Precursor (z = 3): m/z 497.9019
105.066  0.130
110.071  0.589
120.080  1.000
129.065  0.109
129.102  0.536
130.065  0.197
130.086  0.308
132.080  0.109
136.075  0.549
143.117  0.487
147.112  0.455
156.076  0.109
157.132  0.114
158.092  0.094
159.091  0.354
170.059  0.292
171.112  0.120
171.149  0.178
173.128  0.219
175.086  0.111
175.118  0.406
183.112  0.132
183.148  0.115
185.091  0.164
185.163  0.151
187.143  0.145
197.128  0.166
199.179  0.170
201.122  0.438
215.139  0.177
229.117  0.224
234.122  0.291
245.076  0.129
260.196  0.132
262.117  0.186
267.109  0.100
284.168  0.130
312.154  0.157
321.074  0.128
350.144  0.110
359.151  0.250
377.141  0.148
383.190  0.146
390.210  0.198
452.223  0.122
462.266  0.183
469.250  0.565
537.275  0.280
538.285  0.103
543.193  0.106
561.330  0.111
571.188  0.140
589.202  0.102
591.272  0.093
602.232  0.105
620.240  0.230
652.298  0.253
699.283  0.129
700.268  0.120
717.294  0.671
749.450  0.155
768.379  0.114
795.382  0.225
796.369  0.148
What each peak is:
147.112	y1
284.168	y2
469.250	y4
620.240	y5
717.294	y6
359.151	y6^2
262.117	b2
377.141	b3
591.272	b5
129.102	y1-H2O
130.086	y1-NH3
452.223	y4-NH3
700.268	y6-NH3
234.122	a2
571.188	int. PC[+47.9847]ANH
110.071	imm. H
120.080	imm. F
Call: NFDLTAIPC[+47.9847]ANHK
How sure: good, 90%
Runners-up: none
Calculated monoisotopic mass: 1490.6824 Da; Error: +1.0 ppm; Intensity explained: 40%; Backbone bonds with an ion: 8 of 12; Neutral mass: 1490.684 Da; Order taken from the database: N1-F2, L4-T5, A6-I7, A10-N11

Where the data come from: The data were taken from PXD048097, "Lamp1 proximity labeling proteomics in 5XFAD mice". Derived from Mus musculus. Recorded for this sample: treatment: proximity labeling with Lamp1 bait. Digestion protease: trypsin. Spectra from Q Exactive, fragmentation method HCD.